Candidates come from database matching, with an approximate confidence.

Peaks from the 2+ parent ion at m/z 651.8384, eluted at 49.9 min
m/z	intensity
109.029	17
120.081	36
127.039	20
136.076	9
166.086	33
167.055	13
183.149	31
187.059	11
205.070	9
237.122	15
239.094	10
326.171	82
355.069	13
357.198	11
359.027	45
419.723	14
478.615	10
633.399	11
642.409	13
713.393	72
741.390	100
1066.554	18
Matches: {"TGERTPVPIDAF": "fairly confident, 90%"}
Modified residues: none; Chemical formula: C58H91N15O19; Calculated mass: 1301.6616 Da; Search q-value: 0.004; Termini: one end was not made by the enzyme
Explained peaks:
m/z 166.086: y1 +F
m/z 237.122: y2 +A
m/z 741.390: b7
m/z 419.723: b8^2 +P
m/z 1066.554: b10 +ID
m/z 713.393: a7
m/z 326.171: int(PID)
m/z 120.081: immonium F

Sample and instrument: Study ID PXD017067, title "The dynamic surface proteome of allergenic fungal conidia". Digested with trypsin. The mass spectrometer was Q Exactive.